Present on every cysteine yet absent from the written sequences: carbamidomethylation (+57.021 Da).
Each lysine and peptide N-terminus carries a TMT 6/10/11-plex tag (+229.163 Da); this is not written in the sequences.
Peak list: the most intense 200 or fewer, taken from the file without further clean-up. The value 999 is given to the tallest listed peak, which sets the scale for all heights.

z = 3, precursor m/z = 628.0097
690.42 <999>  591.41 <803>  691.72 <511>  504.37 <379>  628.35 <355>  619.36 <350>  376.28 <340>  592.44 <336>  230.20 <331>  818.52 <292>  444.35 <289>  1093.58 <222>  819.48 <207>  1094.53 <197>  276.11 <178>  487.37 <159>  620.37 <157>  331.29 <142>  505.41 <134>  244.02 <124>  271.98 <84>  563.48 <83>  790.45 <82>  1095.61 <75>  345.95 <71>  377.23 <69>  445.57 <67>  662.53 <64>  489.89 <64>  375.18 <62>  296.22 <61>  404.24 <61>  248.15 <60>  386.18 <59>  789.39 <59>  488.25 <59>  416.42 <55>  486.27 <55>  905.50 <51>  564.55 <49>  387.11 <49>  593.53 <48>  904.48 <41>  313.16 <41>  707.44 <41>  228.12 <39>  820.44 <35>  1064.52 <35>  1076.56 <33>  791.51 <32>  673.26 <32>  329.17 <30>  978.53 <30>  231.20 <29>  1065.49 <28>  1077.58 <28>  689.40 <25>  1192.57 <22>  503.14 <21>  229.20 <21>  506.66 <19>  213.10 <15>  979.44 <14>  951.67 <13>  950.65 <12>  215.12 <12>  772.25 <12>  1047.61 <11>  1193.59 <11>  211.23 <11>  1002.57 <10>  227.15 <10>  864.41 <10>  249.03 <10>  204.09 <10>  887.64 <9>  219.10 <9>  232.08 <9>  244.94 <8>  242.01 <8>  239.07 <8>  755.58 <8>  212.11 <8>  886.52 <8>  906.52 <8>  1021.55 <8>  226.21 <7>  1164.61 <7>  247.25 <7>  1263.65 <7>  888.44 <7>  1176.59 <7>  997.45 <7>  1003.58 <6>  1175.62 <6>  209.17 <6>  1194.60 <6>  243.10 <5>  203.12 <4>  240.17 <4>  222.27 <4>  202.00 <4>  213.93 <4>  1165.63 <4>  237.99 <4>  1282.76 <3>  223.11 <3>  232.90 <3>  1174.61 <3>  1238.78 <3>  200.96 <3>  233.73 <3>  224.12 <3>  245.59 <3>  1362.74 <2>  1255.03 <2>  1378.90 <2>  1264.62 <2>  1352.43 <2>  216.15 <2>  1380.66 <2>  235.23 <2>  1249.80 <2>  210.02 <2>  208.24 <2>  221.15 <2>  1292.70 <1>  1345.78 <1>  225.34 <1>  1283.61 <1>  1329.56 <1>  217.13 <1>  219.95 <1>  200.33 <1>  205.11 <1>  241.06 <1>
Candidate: TLFVQCDVADQK, probability 0.99
Mods: only the fixed ones
Formula: C77[13C]8H138N18[15N]2O25S
Theoretical neutral mass: 1881.0072 Da
Precursor error: +0.0 ppm
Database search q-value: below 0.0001
Residues whose order the peaks leave open: V4-Q5, V8-A9
Peak identities: y1 = 376.28 | y2 = 504.37 | y3 = 619.36 | y5 = 789.39 | y6 = 904.48 | y7 = 1064.52 | b1 = 331.29 | b2 = 444.35 | b3 = 591.41 | b5 = 818.52 | b6 = 978.53 | b6^2+ = 489.89 | b7 = 1093.58 | y2-18 = 486.27 | y2-17 = 487.37 | b7-17 = 1076.56 | a2 = 416.42 | a3 = 563.48 | a5 = 790.45 | y4 or b4 = 690.42 | y1 iso1 = 377.23 | y2-17 iso1 = 488.25 | y2 iso1 = 505.41 | b3 iso1 = 592.44 | y3 iso1 = 620.37 | b6 iso1 = 979.44 | y7 iso1 = 1065.49 | b7-17 iso1 = 1077.58

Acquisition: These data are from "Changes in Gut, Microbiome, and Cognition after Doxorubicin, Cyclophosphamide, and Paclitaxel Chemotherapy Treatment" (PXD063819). Sample source (organism): Mus musculus. For digestion, trypsin was used. Spectrometer: Orbitrap Eclipse. Fragment masses are of low resolution, good to about 0.5 m/z.